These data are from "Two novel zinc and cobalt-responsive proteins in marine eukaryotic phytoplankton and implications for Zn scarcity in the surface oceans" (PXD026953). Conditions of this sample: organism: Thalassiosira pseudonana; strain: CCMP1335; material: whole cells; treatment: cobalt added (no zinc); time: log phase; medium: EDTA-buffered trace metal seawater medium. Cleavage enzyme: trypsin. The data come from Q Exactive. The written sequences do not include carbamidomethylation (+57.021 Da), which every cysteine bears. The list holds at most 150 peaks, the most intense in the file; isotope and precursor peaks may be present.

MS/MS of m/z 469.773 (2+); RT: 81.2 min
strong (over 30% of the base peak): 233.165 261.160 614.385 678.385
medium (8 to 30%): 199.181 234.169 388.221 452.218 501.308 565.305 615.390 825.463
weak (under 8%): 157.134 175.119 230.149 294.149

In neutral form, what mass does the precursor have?
937.531 Da, calculated as (m/z − 1.00728) × 2.

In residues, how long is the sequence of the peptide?
A total of 8 residues.

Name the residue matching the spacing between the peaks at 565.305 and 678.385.
The separation is 113.080, consistent with leucine or isoleucine (L/I) at residue mass 113.084.

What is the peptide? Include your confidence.
LFLLGTM[Oxidation]K
Probability: 99%

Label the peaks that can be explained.
ion	m/z
y2-CH4SO	230.149
a2	233.165
a2 13C	234.169
b2	261.160
y2	294.149
y4-CH4SO	388.221
y4	452.218
y5-CH4SO	501.308
y5	565.305
y6-CH4SO	614.385
y6-CH4SO 13C	615.390
y6	678.385
y7	825.463